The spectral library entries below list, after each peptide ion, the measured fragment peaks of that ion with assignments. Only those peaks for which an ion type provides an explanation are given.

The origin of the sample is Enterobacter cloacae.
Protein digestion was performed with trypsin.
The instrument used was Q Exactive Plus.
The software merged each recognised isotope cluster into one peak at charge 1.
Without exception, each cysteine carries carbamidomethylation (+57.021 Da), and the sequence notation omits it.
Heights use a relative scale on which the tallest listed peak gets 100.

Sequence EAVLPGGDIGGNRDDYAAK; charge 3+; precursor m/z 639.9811
- 136.076 : 2% Y immonium
- 147.113 : 4% y1
- 155.082 : 3% internal PG
- 173.093 : 4% a2
- 183.077 : 3% b2-18
- 185.165 : 2% internal VL-28
- 201.087 : 17% b2
- 212.103 : 1% internal PGG
- 213.160 : 1% internal VL
- 218.150 : 5% y2
- 282.146 : 5% b3-18
- 289.187 : 2% y3
- 300.156 : 14% b3
- 327.130 : 7% internal PGGD
- 440.215 : 1% internal PGGDI
- 452.252 : 5% y4
- 567.281 : 2% y5
- 1048.480 : 1% y10-18
- 1066.494 : 6% y10
- 1179.579 : 10% y11
- 1408.650 : 15% y14
- 1487.681 : 8% y15-18
- 1505.702 : 100% y15
- 1618.787 : 9% y16
Certainty: high, 99%

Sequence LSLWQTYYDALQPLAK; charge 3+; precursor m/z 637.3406
- 136.076 : 100% Y immonium
- 147.113 : 7% y1
- 159.092 : 24% W immonium
- 173.129 : 9% a2
- 183.150 : 8% internal PL-28
- 201.124 : 8% b2
- 211.145 : 8% internal PL
- 212.103 : 5% internal QT-18
- 218.151 : 14% y2
- 230.114 : 4% internal QT
- 237.124 : 9% internal TY-28
- 242.151 : 7% internal LQ
- 265.119 : 5% internal TY
- 279.098 : 13% internal YD
- 282.182 : 12% internal PLA
- 296.198 : 8% b3-18
- 314.208 : 4% b3
- 315.147 : 11% internal WQ
- 331.235 : 5% y3
- 350.136 : 7% internal YDA
- 428.227 : 5% internal LWQ
- 428.288 : 90% y4
- 472.294 : 5% a4
- 500.290 : 7% b4
- 539.322 : 29% y5-17
- 556.348 : 14% y5
- 628.348 : 6% b5
- 669.432 : 26% y6
- 711.384 : 15% b6-18
- 729.396 : 7% b6
- 740.471 : 30% y7
- 855.497 : 44% y8
- 1018.562 : 30% y9
- 1181.623 : 4% y10
Certainty: high, 99%